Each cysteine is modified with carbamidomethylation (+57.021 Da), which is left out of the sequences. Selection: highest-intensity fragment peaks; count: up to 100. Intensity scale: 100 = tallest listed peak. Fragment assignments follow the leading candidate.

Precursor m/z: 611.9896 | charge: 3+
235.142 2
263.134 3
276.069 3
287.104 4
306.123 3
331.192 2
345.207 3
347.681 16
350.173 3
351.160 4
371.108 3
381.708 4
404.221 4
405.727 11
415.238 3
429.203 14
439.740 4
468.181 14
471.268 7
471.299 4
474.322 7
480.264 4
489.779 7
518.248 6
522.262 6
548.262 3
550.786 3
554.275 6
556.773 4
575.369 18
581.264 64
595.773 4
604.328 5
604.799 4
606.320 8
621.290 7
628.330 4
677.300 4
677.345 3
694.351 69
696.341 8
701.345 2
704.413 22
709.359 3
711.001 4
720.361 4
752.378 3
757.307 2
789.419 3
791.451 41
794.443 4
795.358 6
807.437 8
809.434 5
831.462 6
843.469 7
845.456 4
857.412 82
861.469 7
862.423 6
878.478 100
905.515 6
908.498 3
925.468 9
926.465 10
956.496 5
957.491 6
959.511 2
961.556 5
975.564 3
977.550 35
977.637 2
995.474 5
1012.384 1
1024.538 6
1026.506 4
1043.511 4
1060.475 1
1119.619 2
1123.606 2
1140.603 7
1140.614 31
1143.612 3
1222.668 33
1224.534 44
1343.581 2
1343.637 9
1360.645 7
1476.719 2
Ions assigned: 474.322 is y(3) | 575.369 is y(4) | 704.413 is y(5) | 791.451 is y(6) | 878.478 is y(7) | 439.740 is y(7)(2+) | 977.550 is y(8) | 1140.614 is y(9) | 468.181 is b(4) | 581.264 is b(5) | 694.351 is b(6) | 347.681 is b(6)(2+) | 857.412 is b(7) | 429.203 is b(7)(2+) | 956.496 is b(8) | 1043.511 is b(9) | 522.262 is b(9)(2+) | 1360.645 is b(12) | 861.469 is y(7)-NH3 | 1123.606 is y(9)-NH3 | 1026.506 is b(9)-NH3 | 556.773 is b(10)-H2O(2+) | 621.290 is b(11)-H2O(2+) | 1343.637 is b(12)-NH3 | 606.320 is p-NH3(3+) | 350.173 is internal-YVS
Best hit: HSENILYVSSETIKK[hydroxyisobutyryl], 45%; HSENILYVSSETIK[hydroxyisobutyryl]K, 45%
Species: Mus musculus; Neutral mass: 1832.947 Da

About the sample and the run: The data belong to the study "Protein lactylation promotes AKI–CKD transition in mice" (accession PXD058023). The sample under study is from Mus musculus. Sample conditions: material: kidney. Proteolytic enzyme: trypsin. These spectra were measured on timsTOF Pro. Where isotope peaks gave a fragment's charge, it was converted to its singly charged m/z.